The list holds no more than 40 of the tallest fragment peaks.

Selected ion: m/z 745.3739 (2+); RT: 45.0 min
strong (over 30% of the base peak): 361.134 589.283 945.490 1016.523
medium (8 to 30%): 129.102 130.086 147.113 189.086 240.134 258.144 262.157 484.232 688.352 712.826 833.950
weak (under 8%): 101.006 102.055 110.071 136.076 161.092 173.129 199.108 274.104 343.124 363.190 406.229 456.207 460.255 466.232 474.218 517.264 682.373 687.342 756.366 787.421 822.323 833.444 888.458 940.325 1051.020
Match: STGDIAGTVVPETN[Deamidated]K (confidence 99%)
Calculated mass: 1488.7308 Da; Mass error: +1.7 ppm; Share of listed intensity explained: 71%; Source protein: Tight junction protein 2 (TJP2, Q9UDY2); Organism: Homo sapiens; Observed mass: 1488.733 Da; Stretches of unproven order: S1-T2, G3-D4, P11-E12, T13-N14
Interpreted peaks: 102.055 -> immonium E; 129.102 -> y_1-H2O; 130.086 -> y_1-NH3; 147.113 -> y_1; 161.092 -> a_2; 189.086 -> b_2; 240.134 -> internal GTV-H2O; 258.144 -> internal GTV; 274.104 -> internal TGD; 343.124 -> b_4-H2O; 361.134 -> b_4; 363.190 -> y_3; 456.207 -> b_5-H2O; 474.218 -> b_5; 589.283 -> y_5; 688.352 -> y_6; 787.421 -> y_7; 888.458 -> y_8; 945.490 -> y_9; 1016.523 -> y_10

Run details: This one is from Homo sapiens. Conditions of this sample: method: Q Exactive, LC-MS/MS. Digest: trypsin. Fragmentation by HCD.